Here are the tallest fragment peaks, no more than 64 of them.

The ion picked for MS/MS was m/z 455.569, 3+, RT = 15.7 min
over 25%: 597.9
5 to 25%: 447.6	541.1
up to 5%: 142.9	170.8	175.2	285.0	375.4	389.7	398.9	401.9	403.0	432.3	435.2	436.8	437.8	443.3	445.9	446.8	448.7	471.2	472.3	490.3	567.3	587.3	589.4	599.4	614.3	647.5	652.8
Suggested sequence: AVNYDTEQLRR (almost certain, 98%)
PTMs: none; Chemical formula: C57H93N19O20; Explained intensity: 67%; Backbone bonds with an ion: 2 of 10; Observed mass: 1363.685 Da; Residues whose order the peaks leave open: A1-V2, Y4-R11
Assignments: 398.9: y9+++ | 541.1: y8++ | 597.9: y9++

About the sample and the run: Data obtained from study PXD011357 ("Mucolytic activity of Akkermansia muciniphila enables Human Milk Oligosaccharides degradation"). Organism of origin: Akkermansia muciniphila ATCC BAA-835. Conditions of this sample: strain: Muc T (ATCC BAA-835); material: cells; genotype: wild type; medium: basal medium with 0.5% purified mucin; time: 15 h. Proteins were proteolysed with trypsin. Instrument: LTQ Orbitrap, CID. Low-resolution MS/MS; allow 0.5 m/z on fragment masses.